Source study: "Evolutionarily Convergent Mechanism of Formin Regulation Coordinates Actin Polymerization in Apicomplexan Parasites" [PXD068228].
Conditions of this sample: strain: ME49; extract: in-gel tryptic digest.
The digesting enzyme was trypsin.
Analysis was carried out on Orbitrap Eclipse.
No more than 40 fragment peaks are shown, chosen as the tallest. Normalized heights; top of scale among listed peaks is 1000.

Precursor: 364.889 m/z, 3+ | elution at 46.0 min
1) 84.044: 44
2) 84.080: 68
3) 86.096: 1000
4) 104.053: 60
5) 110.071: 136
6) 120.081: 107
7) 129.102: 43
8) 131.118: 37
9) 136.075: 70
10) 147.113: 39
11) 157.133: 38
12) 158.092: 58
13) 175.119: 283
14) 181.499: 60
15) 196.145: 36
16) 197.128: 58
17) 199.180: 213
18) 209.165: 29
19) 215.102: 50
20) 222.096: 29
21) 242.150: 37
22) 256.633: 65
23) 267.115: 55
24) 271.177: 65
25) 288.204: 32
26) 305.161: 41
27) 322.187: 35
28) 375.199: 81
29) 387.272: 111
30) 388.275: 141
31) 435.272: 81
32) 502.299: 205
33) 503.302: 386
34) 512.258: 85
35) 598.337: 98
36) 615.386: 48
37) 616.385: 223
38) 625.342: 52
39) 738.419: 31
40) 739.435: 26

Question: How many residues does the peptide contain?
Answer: Length: 9 residues.

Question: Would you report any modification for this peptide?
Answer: The answer is no.

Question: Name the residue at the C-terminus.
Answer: R, arginine.

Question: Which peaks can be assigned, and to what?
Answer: y1+ +R at 175.119, y3+ +AE at 375.199, y4+ +H at 512.258, y4++ at 256.633, y5+ +L at 625.342, y6+ +L at 738.419, y1-NH3+ at 158.092, b2-H2O+ at 209.165, a2+ at 199.180, int(LQ) at 242.150, int(LHA) at 322.187, int(LLHA) at 435.272, Imm-E-H2O at 84.044, Imm-L/I at 86.096, Imm-H at 110.071

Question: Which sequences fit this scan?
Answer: LLQLLHAER
Est. probability: 0.99
Alternatives: none in contention

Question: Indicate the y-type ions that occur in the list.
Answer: y1, y3, y4, y5 and y6.

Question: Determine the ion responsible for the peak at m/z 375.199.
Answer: m/z 375.199 is due to y3+, that is, the last 3 residues (AER), charge 1+.

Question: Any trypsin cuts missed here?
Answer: None.

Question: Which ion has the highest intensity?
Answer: The ion observed at m/z 86.096 is Imm-L/I. It represents the immonium ion of leucine or isoleucine.